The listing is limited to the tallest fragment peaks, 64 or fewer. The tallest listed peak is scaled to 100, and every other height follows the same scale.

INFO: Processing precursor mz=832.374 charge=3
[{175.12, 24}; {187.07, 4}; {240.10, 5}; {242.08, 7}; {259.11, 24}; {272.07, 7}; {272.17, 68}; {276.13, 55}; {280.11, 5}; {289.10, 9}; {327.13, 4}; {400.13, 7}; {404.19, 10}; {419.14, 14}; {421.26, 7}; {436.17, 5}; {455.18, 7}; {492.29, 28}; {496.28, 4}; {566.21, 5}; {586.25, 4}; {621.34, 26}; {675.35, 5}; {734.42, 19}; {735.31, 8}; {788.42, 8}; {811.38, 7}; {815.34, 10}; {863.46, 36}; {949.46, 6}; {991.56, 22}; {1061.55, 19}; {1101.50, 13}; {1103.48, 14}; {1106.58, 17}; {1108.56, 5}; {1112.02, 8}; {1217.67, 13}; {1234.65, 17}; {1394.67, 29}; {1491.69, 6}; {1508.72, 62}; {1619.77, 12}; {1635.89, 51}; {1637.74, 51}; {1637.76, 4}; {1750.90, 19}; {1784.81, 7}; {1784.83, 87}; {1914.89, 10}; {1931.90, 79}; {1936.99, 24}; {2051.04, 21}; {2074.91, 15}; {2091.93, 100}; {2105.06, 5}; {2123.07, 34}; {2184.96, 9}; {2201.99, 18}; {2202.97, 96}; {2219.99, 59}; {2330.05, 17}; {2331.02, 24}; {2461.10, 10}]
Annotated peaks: 175.12: y1 +R, 421.26: y3 +FV, 492.29: y4 +A, 621.34: y5 +E, 734.42: y6 +I, 863.46: y7 +E, 991.56: y8 +K, 496.28: y8++, 1106.58: y9 +D, 1234.65: y10 +Q, 1394.67: y11 +C(cam), 1508.72: y12 +N, 1637.76: y13 +E, 1784.83: y14 +F, 1931.90: y15 +F, 2091.93: y16 +C(cam), 2219.99: y17 +Q, 276.13: b2 +FQ, 404.19: b3 +Q, 1491.69: y12-NH3, 1914.89: y15-NH3, 2074.91: y16-NH3, 2201.99: y17-H2O, 2202.97: y17-NH3, 1101.50: y17-H2O++, 2330.05: y18-H2O, 2331.02: y18-NH3, 259.11: b2-NH3, 289.10: internal-QC(cam), 436.17: internal-QC(cam)F
Suggested sequence: FQQC(cam)FFENC(cam)QDKEIEAFVR, probability 0.99
Explained intensity: 66%
Backbone bonds with an ion: 16 of 18
Measured neutral mass: 2494.100 Da
Order taken from the database: F1-Q2, F17-V18

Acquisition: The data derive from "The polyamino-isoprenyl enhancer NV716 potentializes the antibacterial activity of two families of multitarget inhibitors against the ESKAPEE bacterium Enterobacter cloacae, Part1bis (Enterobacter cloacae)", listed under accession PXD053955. The sample derives from Enterobacter cloacae. enzyme=trypsin. Analysis was carried out on Q Exactive Plus. Fragment peaks have been charge-reduced to 1+ wherever their charge could be determined.